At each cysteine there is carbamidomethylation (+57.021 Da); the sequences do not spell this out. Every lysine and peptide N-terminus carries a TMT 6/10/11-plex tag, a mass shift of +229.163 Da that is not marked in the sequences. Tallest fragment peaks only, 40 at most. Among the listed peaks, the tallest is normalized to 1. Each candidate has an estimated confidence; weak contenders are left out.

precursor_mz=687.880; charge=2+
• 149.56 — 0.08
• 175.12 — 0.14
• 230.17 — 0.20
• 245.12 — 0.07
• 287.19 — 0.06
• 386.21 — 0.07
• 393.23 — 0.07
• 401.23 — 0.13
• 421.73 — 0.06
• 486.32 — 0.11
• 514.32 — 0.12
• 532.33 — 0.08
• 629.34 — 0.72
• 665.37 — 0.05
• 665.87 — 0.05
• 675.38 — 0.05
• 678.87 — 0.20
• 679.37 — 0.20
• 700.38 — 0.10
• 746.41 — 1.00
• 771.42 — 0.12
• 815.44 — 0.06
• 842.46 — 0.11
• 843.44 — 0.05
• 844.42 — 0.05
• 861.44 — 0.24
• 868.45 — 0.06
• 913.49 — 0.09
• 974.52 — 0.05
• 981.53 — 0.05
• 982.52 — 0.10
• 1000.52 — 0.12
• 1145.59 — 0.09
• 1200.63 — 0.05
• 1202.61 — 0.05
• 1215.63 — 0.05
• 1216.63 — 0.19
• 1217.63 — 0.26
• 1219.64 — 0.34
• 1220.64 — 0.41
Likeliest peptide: GNLN(deam)AAAASLSR
Posterior probability: 99%
Chemical formula: C54[13C]4H100N17[15N]O20 | Bonds covered: 10 of 11 | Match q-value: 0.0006 | Protein match: Putative transporter protein (CTHT_0019260, G0S312) | Organism: Chaetomium thermophilum
Peak annotations:
• 149.56 — 0.08 (unassigned)
• 175.12 — 0.14 (y1)
• 230.17 — 0.20 (whole tag)
• 245.12 — 0.07 (y2-NH3)
• 287.19 — 0.06 (b1)
• 386.21 — 0.07 (unassigned)
• 393.23 — 0.07 (unassigned)
• 401.23 — 0.13 (b2)
• 421.73 — 0.06 (unassigned)
• 486.32 — 0.11 (a3)
• 514.32 — 0.12 (b3)
• 532.33 — 0.08 (unassigned)
• 629.34 — 0.72 (b4)
• 665.37 — 0.05 (unassigned)
• 665.87 — 0.05 (unassigned)
• 675.38 — 0.05 (y7)
• 678.87 — 0.20 (prec-H2O++)
• 679.37 — 0.20 (prec-NH3++)
• 700.38 — 0.10 (b5)
• 746.41 — 1.00 (y8)
• 771.42 — 0.12 (b6)
• 815.44 — 0.06 (unassigned)
• 842.46 — 0.11 (b7)
• 843.44 — 0.05 (unassigned)
• 844.42 — 0.05 (y9-NH3)
• 861.44 — 0.24 (y9)
• 868.45 — 0.06 (unassigned)
• 913.49 — 0.09 (b8)
• 974.52 — 0.05 (y10)
• 981.53 — 0.05 (unassigned)
• 982.52 — 0.10 (b9-H2O)
• 1000.52 — 0.12 (b9)
• 1145.59 — 0.09 (unassigned)
• 1200.63 — 0.05 (b11)
• 1202.61 — 0.05 (unassigned)
• 1215.63 — 0.05 (unassigned)
• 1216.63 — 0.19 (unassigned)
• 1217.63 — 0.26 (unassigned)
• 1219.64 — 0.34 (unassigned)
• 1220.64 — 0.41 (unassigned)

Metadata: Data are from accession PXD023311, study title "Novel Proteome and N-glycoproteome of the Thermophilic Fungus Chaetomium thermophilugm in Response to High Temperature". The material is from Thermochaetoides thermophila. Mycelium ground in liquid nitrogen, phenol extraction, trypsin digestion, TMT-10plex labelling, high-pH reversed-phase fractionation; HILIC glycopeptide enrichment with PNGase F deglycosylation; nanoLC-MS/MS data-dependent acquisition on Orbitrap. Experimental condition: strain: CGMCC 3.17990; material: mycelium; medium: CCM medium; time: 3 days growth; temperature: 30, 50 and 55 °C mixed in one TMT set; fraction: 2. Protease for the digest: trypsin. Mass spectrometer Q Exactive Plus, fragmentation HCD.